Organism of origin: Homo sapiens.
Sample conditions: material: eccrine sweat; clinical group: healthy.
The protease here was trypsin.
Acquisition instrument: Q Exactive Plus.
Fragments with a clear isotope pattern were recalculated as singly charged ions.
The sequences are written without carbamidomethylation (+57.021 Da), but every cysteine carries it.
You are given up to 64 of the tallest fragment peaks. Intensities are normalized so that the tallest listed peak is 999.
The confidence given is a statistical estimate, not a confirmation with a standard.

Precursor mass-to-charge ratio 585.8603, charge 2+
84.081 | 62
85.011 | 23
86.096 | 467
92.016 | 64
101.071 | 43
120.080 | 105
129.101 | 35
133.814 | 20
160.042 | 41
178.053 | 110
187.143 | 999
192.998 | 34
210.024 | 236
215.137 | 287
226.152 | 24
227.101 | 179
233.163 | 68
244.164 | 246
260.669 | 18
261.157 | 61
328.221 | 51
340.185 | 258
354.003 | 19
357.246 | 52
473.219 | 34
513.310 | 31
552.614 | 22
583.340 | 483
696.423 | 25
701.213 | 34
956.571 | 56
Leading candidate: TILFIPELPK
Confidence: 99%
Formula: C58H95N11O14
Order not shown by the fragments: T1-I2, P6-E7, P9-K10
Peak assignments: imm. K-17 (84.081), imm. L/I (86.096), imm. F (120.080), y1-18 (129.101), a2 (187.143), b2 (215.137), y2-18 (226.152), int. PE (227.101), int. LF-28 (233.163), y2 (244.164), int. LF (261.157), b3 (328.221), int. IPE (340.185), y3 (357.246), y5 (583.340), y6 (696.423), y8 (956.571)